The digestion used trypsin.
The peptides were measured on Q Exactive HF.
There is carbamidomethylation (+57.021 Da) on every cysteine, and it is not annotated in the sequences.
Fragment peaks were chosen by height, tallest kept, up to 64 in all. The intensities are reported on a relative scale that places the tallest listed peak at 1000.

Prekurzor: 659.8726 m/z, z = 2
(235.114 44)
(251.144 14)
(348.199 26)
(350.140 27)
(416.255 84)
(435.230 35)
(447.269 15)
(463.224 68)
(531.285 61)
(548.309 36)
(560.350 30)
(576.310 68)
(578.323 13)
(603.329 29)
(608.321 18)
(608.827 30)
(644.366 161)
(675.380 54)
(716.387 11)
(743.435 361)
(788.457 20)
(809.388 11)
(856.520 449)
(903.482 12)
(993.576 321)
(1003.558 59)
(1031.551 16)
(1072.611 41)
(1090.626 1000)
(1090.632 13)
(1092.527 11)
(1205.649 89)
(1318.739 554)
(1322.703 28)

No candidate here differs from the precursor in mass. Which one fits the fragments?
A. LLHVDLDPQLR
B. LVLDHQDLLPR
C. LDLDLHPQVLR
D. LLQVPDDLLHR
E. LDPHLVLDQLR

Choice E, LDPHLVLDQLR. Counting the matched b and y ions gives 6 for A, 3 for B, 4 for C, 2 for D and 15 for E.

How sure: 99%
Identified fragments: 348.199 -> internal-PHL, 416.255 -> y3+, 435.230 -> a4+, 447.269 -> internal-PHLV, 463.224 -> b4+, 531.285 -> y4+, 560.350 -> internal-PHLVL, 576.310 -> b5+, 603.329 -> y10++, 644.366 -> y5+, 675.380 -> b6+, 743.435 -> y6+, 788.457 -> b7+, 856.520 -> y7+, 903.482 -> b8+, 993.576 -> y8+, 1031.551 -> b9+, 1072.611 -> y9-H2O+, 1090.632 -> y9+, 1205.649 -> y10+, 1318.739 -> parent+